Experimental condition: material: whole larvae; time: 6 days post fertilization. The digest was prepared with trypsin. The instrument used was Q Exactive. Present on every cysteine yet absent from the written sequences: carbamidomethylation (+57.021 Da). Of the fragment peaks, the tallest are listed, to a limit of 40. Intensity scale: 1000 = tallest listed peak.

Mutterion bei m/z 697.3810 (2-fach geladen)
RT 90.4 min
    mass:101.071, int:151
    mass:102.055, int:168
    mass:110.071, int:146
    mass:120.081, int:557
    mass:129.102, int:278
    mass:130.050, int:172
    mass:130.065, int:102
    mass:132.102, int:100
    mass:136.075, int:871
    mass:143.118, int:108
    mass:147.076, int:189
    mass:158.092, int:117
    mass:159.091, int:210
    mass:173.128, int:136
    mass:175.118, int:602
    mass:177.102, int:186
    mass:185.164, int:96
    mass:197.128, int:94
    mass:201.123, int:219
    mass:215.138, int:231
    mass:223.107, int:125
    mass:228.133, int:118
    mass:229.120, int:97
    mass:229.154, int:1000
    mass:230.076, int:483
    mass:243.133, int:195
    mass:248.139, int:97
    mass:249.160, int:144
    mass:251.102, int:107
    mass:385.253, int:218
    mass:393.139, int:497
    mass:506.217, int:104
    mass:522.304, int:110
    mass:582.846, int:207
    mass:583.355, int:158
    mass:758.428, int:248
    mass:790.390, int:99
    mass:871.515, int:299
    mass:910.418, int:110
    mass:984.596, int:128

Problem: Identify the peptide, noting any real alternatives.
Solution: NDYLLSFRPIR
Probability: 0.99
Alternatives: nothing close

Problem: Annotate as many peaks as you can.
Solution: {"imm. F": 120.081, "imm. Y": 136.075, "y1-NH3": 158.092, "int. LS-CO": 173.128, "y1": 175.118, "int. LS": 201.123, "b2": 230.076, "y3": 385.253, "b3": 393.139, "b4": 506.217, "y9²⁺": 582.846, "y6-NH3": 758.428, "y7-NH3": 871.515, "y8-NH3": 984.596}

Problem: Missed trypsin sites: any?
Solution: Missed cleavages: none.

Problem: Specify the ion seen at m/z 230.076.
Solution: m/z 230.076 is identified as b2, representing the first 2 residues (ND), charge 1+.

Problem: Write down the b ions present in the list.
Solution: b2, b3 and b4.